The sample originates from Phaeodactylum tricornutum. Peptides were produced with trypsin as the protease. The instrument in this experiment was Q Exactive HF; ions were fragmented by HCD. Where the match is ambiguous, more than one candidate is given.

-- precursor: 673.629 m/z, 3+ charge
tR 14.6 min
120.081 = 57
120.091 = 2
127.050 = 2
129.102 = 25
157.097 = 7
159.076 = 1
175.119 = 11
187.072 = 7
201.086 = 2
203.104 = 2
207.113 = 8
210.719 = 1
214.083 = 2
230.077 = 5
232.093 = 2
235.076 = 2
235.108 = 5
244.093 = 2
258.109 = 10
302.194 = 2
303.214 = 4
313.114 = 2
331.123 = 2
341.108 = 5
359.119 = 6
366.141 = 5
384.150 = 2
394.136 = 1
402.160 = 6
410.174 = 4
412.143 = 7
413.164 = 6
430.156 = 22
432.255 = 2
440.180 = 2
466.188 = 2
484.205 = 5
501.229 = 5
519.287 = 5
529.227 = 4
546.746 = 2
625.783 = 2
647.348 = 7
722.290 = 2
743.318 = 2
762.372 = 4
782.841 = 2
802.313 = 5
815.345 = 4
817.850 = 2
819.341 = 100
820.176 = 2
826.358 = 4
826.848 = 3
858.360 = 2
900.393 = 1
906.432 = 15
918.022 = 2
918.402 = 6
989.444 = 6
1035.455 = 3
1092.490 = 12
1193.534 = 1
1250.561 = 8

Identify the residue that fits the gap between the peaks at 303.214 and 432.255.
The gap amounts to 129.041; the matching residue is glutamate (E) at residue mass 129.043.

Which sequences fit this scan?
GVFSGSSM(ox)GTGEGSDQSEKR, 0.99

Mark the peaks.
immonium F (120.081) | a2 (129.102) | b2 (157.097) | y1 (175.119) | internal SGS-H2O (214.083) | internal SGS (232.093) | internal GEG (244.093) | y2 (303.214) | internal SDQ-H2O (313.114) | internal SDQ (331.123) | y3 (432.255) | y4 (519.287) | y10++ (546.746) | y12++ (625.783) | y5 (647.348) | y6 (762.372) | y17-CH4SO++ (826.358) | y17++ (858.360) | y8 (906.432) | y10 (1092.490) | y11 (1193.534) | y12 (1250.561)

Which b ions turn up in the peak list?
b2.